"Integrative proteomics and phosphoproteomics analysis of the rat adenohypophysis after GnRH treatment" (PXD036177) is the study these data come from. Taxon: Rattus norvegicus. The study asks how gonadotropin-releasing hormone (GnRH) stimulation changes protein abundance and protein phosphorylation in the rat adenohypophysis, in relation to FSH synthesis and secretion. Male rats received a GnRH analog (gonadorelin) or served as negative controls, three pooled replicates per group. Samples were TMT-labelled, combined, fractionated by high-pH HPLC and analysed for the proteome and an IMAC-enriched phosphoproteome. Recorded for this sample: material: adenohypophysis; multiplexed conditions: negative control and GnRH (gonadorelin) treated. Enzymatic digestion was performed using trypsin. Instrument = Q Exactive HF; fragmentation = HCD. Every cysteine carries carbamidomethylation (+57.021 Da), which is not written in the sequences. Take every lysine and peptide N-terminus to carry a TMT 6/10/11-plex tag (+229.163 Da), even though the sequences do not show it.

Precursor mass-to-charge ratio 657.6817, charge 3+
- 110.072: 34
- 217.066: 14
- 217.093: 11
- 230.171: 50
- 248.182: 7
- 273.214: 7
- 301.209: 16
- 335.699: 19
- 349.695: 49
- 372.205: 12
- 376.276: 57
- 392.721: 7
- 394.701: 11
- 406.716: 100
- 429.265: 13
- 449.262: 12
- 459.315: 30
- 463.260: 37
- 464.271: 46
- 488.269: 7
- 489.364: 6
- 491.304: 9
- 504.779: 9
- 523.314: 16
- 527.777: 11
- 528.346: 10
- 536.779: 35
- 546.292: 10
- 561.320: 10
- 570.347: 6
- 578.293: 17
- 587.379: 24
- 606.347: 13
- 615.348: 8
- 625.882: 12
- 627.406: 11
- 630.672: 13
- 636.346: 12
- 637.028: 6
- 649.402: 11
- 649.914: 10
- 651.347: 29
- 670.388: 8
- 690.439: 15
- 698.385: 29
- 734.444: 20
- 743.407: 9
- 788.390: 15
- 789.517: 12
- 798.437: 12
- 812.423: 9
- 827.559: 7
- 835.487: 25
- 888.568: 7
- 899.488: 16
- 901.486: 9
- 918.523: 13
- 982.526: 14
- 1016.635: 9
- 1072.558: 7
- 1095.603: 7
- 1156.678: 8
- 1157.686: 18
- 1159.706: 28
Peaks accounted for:
110.072: H immonium
230.171: cleaved tag
273.214: a1
301.209: b1
349.695: b4²⁺
376.276: y1
406.716: b5²⁺
459.315: y2-CH4SO
463.260: b6²⁺
464.271: b2
523.314: y2
527.777: b7-H2O²⁺
536.779: b7²⁺
561.320: b3
578.293: b8-H2O²⁺
636.346: prec-CH4SO³⁺
670.388: a4
698.385: b4
734.444: y4-CH4SO
798.437: y4
812.423: b5
835.487: y5-CH4SO
899.488: y5
982.526: y6-CH4SO
1072.558: b7
1095.603: y7-CH4SO
Peptide candidates:
* AYPHNLM(+15.99)TFQM(+15.99)K 0.99
Formula: C83[13C]8H141N19[15N]2O23S2 | Share of listed intensity explained: 60% | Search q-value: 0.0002